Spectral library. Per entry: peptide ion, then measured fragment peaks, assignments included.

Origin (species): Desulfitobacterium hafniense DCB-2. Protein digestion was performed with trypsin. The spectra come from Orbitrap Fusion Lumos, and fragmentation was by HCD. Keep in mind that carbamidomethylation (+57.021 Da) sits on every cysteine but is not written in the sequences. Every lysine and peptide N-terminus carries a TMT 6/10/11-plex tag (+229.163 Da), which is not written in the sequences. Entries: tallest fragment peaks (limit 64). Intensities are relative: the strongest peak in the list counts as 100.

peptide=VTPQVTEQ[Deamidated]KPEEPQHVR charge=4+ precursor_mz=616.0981
mass=102.056; intensity=4.3; ion=E immonium
mass=110.072; intensity=26.9; ion=H immonium
mass=115.088; intensity=11.7
mass=156.078; intensity=6.4
mass=159.093; intensity=4.7
mass=175.120; intensity=17.4; ion=y1
mass=178.249; intensity=13.3
mass=178.256; intensity=10.4
mass=199.109; intensity=6.7; ion=internal TP
mass=203.104; intensity=4.0; ion=internal TE-CO
mass=226.120; intensity=17.1; ion=internal PQ
mass=227.104; intensity=7.2; ion=internal PE
mass=230.172; intensity=72.7; ion=cleaved tag
mass=231.099; intensity=5.8; ion=internal TE
mass=250.178; intensity=4.6
mass=301.246; intensity=16.4; ion=a1
mass=302.116; intensity=4.1
mass=304.692; intensity=5.3
mass=328.206; intensity=6.3
mass=329.242; intensity=33.5; ion=b1
mass=363.180; intensity=5.6; ion=internal PQH
mass=376.279; intensity=12.1
mass=386.264; intensity=11.8
mass=386.300; intensity=4.7
mass=394.224; intensity=5.4; ion=y3-NH3
mass=411.249; intensity=9.6; ion=y3
mass=412.280; intensity=11.4; ion=b2-H2O
mass=428.264; intensity=4.2
mass=430.290; intensity=100.0; ion=b2
mass=433.300; intensity=7.9
mass=442.326; intensity=6.3
mass=447.317; intensity=6.0
mass=471.317; intensity=4.8
mass=487.312; intensity=15.7; ion=internal Q[Deamidated]K
mass=529.358; intensity=7.6
mass=544.371; intensity=18.3
mass=586.363; intensity=12.6
mass=586.802; intensity=7.0
mass=607.865; intensity=11.4
mass=619.335; intensity=4.6; ion=y5-NH3
mass=627.408; intensity=15.0; ion=a4
mass=636.362; intensity=43.5; ion=y5
mass=653.321; intensity=5.2
mass=655.403; intensity=64.6; ion=b4
mass=674.886; intensity=8.4; ion=y9^2+
mass=675.386; intensity=10.9; ion=y9^2+ 13C
mass=717.404; intensity=10.1; ion=internal TEQ[Deamidated]K
mass=725.439; intensity=4.1
mass=726.477; intensity=5.7; ion=a5
mass=735.939; intensity=4.5; ion=b9^2+
mass=739.408; intensity=9.8; ion=y10^2+
mass=754.471; intensity=9.3; ion=b5
mass=765.405; intensity=9.0; ion=y6
mass=794.922; intensity=4.8; ion=y11-H2O^2+
mass=803.929; intensity=16.8; ion=y11^2+
mass=807.464; intensity=6.0
mass=854.454; intensity=34.4; ion=y12^2+
mass=894.449; intensity=6.8; ion=y7
mass=903.987; intensity=12.0; ion=y13^2+
mass=943.498; intensity=4.2
mass=974.478; intensity=4.2; ion=y8-NH3
mass=991.501; intensity=39.3; ion=y8
mass=1072.547; intensity=5.5
mass=1549.766; intensity=4.5
Estimated confidence: high

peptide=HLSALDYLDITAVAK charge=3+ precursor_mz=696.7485
mass=120.082; intensity=3.1
mass=136.077; intensity=53.0; ion=Y immonium
mass=143.119; intensity=2.8
mass=145.098; intensity=2.7; ion=internal TA-CO
mass=173.093; intensity=4.3; ion=internal TA
mass=178.251; intensity=24.8
mass=197.130; intensity=2.5; ion=internal IT-H2O
mass=201.125; intensity=15.3; ion=internal LS
mass=215.141; intensity=2.7; ion=internal IT
mass=229.120; intensity=6.4; ion=internal LD
mass=230.172; intensity=29.2; ion=cleaved tag
mass=249.161; intensity=5.2; ion=internal YL-CO
mass=251.105; intensity=13.1; ion=internal DY-CO
mass=275.173; intensity=7.6; ion=b3-H2O^2+
mass=277.157; intensity=3.7; ion=internal YL
mass=279.099; intensity=4.9; ion=internal DY
mass=284.179; intensity=5.4; ion=b3^2+
mass=300.158; intensity=2.9; ion=internal ALD
mass=310.692; intensity=10.5; ion=b4-H2O^2+
mass=312.157; intensity=6.7; ion=internal DIT-H2O
mass=319.698; intensity=10.3; ion=b4^2+
mass=330.169; intensity=3.3; ion=internal DIT
mass=339.237; intensity=3.6; ion=a1
mass=362.242; intensity=4.9
mass=367.232; intensity=22.6; ion=b1
mass=376.241; intensity=8.2; ion=b5^2+
mass=376.279; intensity=48.2; ion=y1
mass=383.195; intensity=2.6
mass=392.184; intensity=12.4; ion=internal LDY
mass=424.748; intensity=5.2; ion=b6-H2O^2+
mass=433.754; intensity=91.2; ion=b6^2+
mass=447.317; intensity=84.1; ion=y2
mass=480.317; intensity=18.2; ion=b2
mass=492.284; intensity=2.5
mass=501.288; intensity=10.6
mass=507.213; intensity=2.9; ion=internal DYLD
mass=515.287; intensity=11.8; ion=b7^2+
mass=546.386; intensity=54.9; ion=y3
mass=549.341; intensity=3.0; ion=b3-H2O
mass=567.350; intensity=17.5; ion=b3
mass=571.831; intensity=3.9; ion=b8^2+
mass=617.424; intensity=36.6; ion=y4
mass=620.377; intensity=6.2; ion=b4-H2O
mass=629.343; intensity=18.7; ion=b9^2+
mass=638.387; intensity=31.6; ion=b4
mass=654.386; intensity=5.0
mass=662.506; intensity=6.2
mass=680.520; intensity=22.6
mass=718.472; intensity=41.1; ion=y5
mass=723.478; intensity=4.2; ion=a5
mass=751.472; intensity=23.8; ion=b5
mass=768.498; intensity=3.1
mass=769.453; intensity=2.6
mass=831.560; intensity=5.5; ion=y6
mass=866.500; intensity=100.0; ion=b6
mass=946.584; intensity=7.8; ion=y7
mass=947.588; intensity=8.1; ion=y7 13C
mass=1001.567; intensity=6.8; ion=a7
mass=1029.564; intensity=31.7; ion=b7
mass=1125.216; intensity=2.7
mass=1142.653; intensity=6.3; ion=b8
mass=1143.651; intensity=6.8; ion=b8 13C
mass=1257.677; intensity=26.0; ion=b9
mass=1500.077; intensity=3.0
Estimated confidence: high

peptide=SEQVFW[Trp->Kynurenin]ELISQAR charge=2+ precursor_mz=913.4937
mass=120.082; intensity=41.7; ion=F immonium
mass=136.077; intensity=28.5
mass=138.056; intensity=13.1
mass=158.093; intensity=12.5; ion=y1-NH3
mass=174.056; intensity=17.2
mass=175.120; intensity=54.3; ion=y1
mass=176.161; intensity=12.9
mass=178.251; intensity=99.4
mass=178.257; intensity=26.0
mass=188.161; intensity=16.0
mass=216.100; intensity=24.4
mass=229.131; intensity=24.3; ion=y2-NH3
mass=230.172; intensity=100.0; ion=cleaved tag
mass=246.158; intensity=16.6; ion=y2
mass=289.210; intensity=17.7; ion=a1
mass=317.205; intensity=25.8; ion=b1
mass=320.127; intensity=13.7
mass=338.153; intensity=23.5
mass=367.194; intensity=12.4
mass=374.218; intensity=12.5; ion=y3
mass=376.279; intensity=20.6
mass=401.238; intensity=14.7
mass=418.254; intensity=27.4; ion=a2
mass=444.224; intensity=13.1; ion=y4-NH3
mass=446.249; intensity=79.0; ion=b2
mass=461.250; intensity=27.4; ion=y4
mass=472.313; intensity=23.9
mass=500.308; intensity=33.0
mass=532.371; intensity=16.1
mass=546.313; intensity=32.1; ion=a3
mass=574.308; intensity=79.0; ion=b3
mass=613.393; intensity=31.2
mass=645.381; intensity=22.4; ion=a4
mass=673.377; intensity=85.9; ion=b4
mass=687.421; intensity=22.8; ion=y6
mass=696.431; intensity=13.5
mass=714.441; intensity=39.0
mass=820.448; intensity=35.0; ion=b5
mass=837.473; intensity=46.6
mass=861.509; intensity=11.9
mass=876.553; intensity=13.6
mass=904.992; intensity=18.9
mass=918.531; intensity=19.2
mass=989.512; intensity=30.6; ion=y8-NH3
mass=990.514; intensity=43.6
mass=1006.541; intensity=17.9; ion=y8
mass=1007.542; intensity=22.4; ion=y8 13C
mass=1010.519; intensity=13.8; ion=b6
mass=1011.526; intensity=27.3
mass=1047.575; intensity=50.4
mass=1111.569; intensity=13.0; ion=a7
mass=1139.566; intensity=37.8; ion=b7
mass=1140.568; intensity=49.8; ion=b7 13C
mass=1153.609; intensity=24.1; ion=y9
mass=1154.610; intensity=51.2
mass=1230.746; intensity=15.5
mass=1253.668; intensity=48.6
mass=1267.659; intensity=27.0
mass=1381.740; intensity=36.1
mass=1510.782; intensity=12.5
mass=1597.812; intensity=20.7
mass=1651.831; intensity=19.8
mass=1654.836; intensity=11.8
mass=1668.850; intensity=49.8
Estimated confidence: fairly high